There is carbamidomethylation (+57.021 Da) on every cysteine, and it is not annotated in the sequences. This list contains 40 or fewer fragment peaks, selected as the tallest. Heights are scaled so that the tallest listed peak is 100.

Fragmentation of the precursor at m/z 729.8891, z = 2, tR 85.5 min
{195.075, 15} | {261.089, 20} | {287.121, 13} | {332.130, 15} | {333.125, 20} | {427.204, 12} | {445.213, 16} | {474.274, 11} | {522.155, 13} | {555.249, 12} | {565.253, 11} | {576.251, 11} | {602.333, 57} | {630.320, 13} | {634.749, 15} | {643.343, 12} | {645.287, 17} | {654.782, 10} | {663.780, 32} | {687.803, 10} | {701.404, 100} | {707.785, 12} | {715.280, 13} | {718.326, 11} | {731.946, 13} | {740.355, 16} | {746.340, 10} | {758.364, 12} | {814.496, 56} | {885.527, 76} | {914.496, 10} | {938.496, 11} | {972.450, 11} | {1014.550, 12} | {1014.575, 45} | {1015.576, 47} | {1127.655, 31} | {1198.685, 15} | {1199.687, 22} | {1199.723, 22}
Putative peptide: EMALEAIVQLWR
Certainty: 99%
Other contenders: none
Modified residues: none; Monoisotopic mass: 1457.7701 Da; Precursor error: -4.4 ppm; Share of listed intensity explained: 65%; Cleavages seen: 8 of 11; From protein: Golgi-specific brefeldin A-resistance guanine nucleotide exchange factor 1 (GBF1, Q92538); Protein's organism: Homo sapiens; Measured neutral mass: 1457.764 Da; Residues the ladder does not order: E1-M2, L10-R12
Explained peaks: 261.09 = b_2+, 332.13 = b_3+, 427.20 = b_4-H2O+, 445.21 = b_4+, 474.27 = y_3+, 602.33 = y_4+, 645.29 = b_6+, 701.40 = y_5+, 740.36 = b_7-H2O+, 758.36 = b_7+, 814.50 = y_6+, 885.53 = y_7+, 1014.58 = y_8+, 1015.58 = y_8+ iso1, 1127.66 = y_9+, 1198.69 = y_10+, 1199.69 = y_10+ iso1

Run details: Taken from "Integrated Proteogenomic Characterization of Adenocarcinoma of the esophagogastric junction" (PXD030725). Sample organism: Homo sapiens. Conditions of this sample: material: esophagogastric junction tissue. The enzyme used for digestion was trypsin. Acquisition was done on autoflex.